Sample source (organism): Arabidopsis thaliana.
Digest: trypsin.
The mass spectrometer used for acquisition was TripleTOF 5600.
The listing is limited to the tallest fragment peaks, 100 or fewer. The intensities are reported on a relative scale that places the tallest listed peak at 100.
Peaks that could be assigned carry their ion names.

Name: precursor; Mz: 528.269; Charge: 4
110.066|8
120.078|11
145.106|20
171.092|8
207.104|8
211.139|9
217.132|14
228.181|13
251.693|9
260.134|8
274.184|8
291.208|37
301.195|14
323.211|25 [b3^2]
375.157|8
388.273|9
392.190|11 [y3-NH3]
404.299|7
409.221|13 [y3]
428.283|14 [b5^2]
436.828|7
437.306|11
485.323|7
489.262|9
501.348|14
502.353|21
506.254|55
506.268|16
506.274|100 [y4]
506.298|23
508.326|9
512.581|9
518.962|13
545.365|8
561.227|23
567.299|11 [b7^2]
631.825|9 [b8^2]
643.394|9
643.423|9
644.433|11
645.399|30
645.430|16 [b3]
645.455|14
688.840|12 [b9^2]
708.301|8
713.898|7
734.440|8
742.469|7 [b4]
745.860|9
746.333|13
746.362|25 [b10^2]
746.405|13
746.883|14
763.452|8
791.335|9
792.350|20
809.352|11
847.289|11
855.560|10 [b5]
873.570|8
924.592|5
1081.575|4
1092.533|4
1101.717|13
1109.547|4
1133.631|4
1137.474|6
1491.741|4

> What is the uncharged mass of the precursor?
2109.047 Da, calculated as (m/z − 1.00728) × 4.

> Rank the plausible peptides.
[+144.1021]-K[+144.1021]LDPIC[+45.9877]EENDIPFSR, 0.99

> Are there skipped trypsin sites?
Uncut after K1; total 1.

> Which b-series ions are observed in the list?
b3, b4, b5, b7, b8, b9 and b10.

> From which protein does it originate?
Protein SABRE (SAB, Q6IMT1), residues 1121 to 1135; the same sequence is also encoded elsewhere (other genes: 4).